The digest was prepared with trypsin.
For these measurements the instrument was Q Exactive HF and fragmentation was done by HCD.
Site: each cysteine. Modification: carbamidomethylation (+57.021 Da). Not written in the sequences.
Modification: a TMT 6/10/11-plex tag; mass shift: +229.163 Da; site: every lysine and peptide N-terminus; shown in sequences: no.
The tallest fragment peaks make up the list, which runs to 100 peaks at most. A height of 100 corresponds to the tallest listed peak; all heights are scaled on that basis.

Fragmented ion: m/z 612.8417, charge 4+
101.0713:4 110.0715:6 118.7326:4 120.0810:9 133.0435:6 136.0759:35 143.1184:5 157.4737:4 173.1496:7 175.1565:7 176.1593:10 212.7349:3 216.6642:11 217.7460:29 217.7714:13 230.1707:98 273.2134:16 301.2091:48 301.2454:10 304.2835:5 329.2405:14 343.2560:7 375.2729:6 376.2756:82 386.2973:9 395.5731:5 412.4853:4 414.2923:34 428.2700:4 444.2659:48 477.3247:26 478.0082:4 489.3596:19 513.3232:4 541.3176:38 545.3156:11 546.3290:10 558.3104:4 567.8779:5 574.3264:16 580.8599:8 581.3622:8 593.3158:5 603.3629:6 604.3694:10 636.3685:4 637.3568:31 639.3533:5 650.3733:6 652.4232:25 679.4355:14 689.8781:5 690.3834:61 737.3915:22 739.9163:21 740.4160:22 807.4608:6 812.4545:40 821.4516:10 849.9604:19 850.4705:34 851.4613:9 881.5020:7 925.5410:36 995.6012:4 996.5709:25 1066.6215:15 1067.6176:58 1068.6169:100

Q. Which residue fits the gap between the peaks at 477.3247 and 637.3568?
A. The residue matching the gap of 160.0321 is cysteine (C) with carbamidomethylation, residue mass 160.0306.

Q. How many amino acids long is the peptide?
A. 15 residues.

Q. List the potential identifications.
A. KIQESYGDVYGICTK, high, 98%

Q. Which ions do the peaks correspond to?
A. 376.2756: y1, 477.3247: y2, 637.3568: y3, 807.4608: y5, 690.3834: b8^2, 739.9163: b9^2, 821.4516: b10^2, 849.9604: b11^2, 812.4545: b10-H2O^2, 101.0713: immonium Q, 133.0435: immonium C(cam), 136.0759: immonium Y, 230.1707: whole tag, 740.4160: b9^2 13C

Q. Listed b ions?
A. b8, b9, b10 and b11.